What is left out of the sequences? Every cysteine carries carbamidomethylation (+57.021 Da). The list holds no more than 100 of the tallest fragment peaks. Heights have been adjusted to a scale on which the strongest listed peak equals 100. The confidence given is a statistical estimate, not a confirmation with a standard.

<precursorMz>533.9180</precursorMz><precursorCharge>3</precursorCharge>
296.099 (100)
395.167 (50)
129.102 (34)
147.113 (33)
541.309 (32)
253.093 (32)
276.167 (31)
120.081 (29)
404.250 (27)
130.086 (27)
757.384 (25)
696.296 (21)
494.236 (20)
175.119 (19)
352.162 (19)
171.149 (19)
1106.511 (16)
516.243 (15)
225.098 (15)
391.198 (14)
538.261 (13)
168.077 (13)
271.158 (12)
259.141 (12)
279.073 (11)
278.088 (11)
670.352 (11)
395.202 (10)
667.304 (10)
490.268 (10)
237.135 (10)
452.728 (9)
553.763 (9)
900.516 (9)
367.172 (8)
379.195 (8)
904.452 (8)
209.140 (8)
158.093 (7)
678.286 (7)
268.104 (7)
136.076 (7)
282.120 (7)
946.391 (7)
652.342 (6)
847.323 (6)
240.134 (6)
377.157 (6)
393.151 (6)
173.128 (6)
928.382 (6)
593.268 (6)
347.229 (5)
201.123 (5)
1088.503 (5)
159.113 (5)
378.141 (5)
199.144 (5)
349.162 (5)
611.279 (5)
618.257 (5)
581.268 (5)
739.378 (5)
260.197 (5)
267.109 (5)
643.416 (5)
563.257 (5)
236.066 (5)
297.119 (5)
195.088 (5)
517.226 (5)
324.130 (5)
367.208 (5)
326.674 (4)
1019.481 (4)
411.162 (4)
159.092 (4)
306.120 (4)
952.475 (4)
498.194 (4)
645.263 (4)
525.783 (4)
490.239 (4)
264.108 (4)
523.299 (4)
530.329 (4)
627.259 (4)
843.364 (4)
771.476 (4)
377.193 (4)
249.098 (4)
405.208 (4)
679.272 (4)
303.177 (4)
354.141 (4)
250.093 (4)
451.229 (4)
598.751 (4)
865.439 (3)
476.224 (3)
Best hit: (carb)-DHVVSDFSEHGSLK, probability 99%
Modifications: carbamylation on the N-terminus
Molecular formula: C68H102N20O25
Theoretical neutral mass: 1598.7325 Da
Explained intensity: 65%
Backbone bonds with an ion: 12 of 13
From protein: Delta-1-pyrroline-5-carboxylate synthase (ALDH18A1, P54886)
Protein positions: 768-781
Protein's organism: Homo sapiens
Residues the ladder does not order: D1-H2
Fragment ions:
- immonium F, 120.081
- y(1)-H2O, 129.102
- y(1)-NH3, 130.086
- y(1), 147.113
- VV-CO internal, 171.149
- SL-CO internal, 173.128
- HG internal, 195.088
- VV internal, 199.144
- SL internal, 201.123
- HV-CO internal, 209.140
- HV internal, 237.135
- EH-H2O internal, 249.098
- y(2), 260.197
- HGS-H2O internal, 264.108
- EH internal, 267.109
- a(2), 268.104
- y(5)^2+, 271.158
- b(2)-H2O, 278.088
- HGS internal, 282.120
- b(2), 296.099
- EHG-H2O internal, 306.120
- EHG internal, 324.130
- y(6)-H2O^2+, 326.674
- y(3), 347.229
- SEH internal, 354.141
- a(3), 367.172
- b(3)-H2O, 377.157
- y(7)^2+, 379.195
- b(3), 395.167
- HGSL internal, 395.202
- y(4), 404.250
- SEHG internal, 411.162
- y(8)^2+, 452.728
- b(4)-H2O, 476.224
- b(4), 494.236
- y(5)-H2O, 523.299
- y(5), 541.309
- y(10)^2+, 553.763
- b(5)-H2O, 563.257
- b(5), 581.268
- b(10)^2+, 598.751
- b(11)-H2O^2+, 618.257
- b(11)^2+, 627.259
- y(6)-H2O, 652.342
- y(6), 670.352
- b(6)-H2O, 678.286
- b(6), 696.296
- y(7)-H2O, 739.378
- y(7), 757.384
- b(7), 843.364
- y(8), 904.452
- y(9), 1019.481
- y(10)-H2O, 1088.503
- y(10), 1106.511

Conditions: Organism(s): Homo sapiens. Sample conditions: clinical group: histologically normal; time: adult; material: CD4+ T cells; extract: basic reversed-phase peptide fractionation; method: basic reversed-phase fractionation, LTQ Orbitrap Elite; fraction: 21. The proteins had been digested by trypsin. The fragments were produced by HCD.